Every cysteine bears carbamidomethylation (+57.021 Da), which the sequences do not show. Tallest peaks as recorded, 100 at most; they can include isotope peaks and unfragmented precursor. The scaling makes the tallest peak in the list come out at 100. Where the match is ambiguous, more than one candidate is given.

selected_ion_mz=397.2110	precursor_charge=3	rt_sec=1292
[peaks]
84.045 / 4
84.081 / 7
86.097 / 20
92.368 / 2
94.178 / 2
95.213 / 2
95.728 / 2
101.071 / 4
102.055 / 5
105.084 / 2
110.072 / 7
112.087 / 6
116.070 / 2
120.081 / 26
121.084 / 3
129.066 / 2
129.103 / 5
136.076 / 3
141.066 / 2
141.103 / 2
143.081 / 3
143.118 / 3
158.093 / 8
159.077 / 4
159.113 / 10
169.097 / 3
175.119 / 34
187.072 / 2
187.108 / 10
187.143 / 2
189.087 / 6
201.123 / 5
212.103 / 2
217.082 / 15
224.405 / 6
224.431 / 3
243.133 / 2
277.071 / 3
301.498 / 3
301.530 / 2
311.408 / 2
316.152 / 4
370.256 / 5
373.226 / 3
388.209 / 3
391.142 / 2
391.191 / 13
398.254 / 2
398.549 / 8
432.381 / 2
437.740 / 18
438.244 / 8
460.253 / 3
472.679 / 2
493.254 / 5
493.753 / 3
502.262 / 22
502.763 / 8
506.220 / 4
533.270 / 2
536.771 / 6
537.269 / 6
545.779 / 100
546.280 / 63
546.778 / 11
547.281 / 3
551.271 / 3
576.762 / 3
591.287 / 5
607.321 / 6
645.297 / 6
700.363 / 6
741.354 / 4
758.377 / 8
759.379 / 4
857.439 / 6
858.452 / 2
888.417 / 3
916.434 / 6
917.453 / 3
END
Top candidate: VSEVLRDSER (confidence 99%)
PTMs: none | Monoisotopic mass: 1188.6099 Da | Mass error: +1.1 ppm | Matched intensity: 69% | Backbone bonds with an ion: 7 of 9 | Stretches of unproven order: L5-R6, S8-E9
Peak assignments: Imm-E-H2O (84.045); Imm-L/I (86.097); Imm-E (102.055); Imm-R-NH3 (112.087); y1-NH3 (158.093); a2 (159.113); b2-H2O (169.097); y1 (175.119); b2 (187.108); int. SE-CO (189.087); int. SE (217.082); b3 (316.152); y6++ (388.209); y3 (391.191); y7++ (437.740); y7++ isotope (438.244); y8-H2O++ (493.254); y8-H2O++ isotope (493.753); y8++ (502.262); y8++ isotope (502.763); y4 (506.220); y9-H2O++ (536.771); y9-NH3++ (537.269); y9++ (545.779); y9++ isotope (546.280); y9++ 2nd isotope (546.778); y9++ 3rd isotope (547.281); y5-NH3 (645.297); y6-NH3 (758.377); y6-NH3 isotope (759.379); y7-NH3 (857.439)

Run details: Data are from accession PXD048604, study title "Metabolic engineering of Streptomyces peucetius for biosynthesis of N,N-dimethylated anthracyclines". The specimen is from Streptomyces peucetius subsp. caesius. Protease: trypsin. Peptides were fragmented with HCD and the spectra were recorded on Q Exactive HF.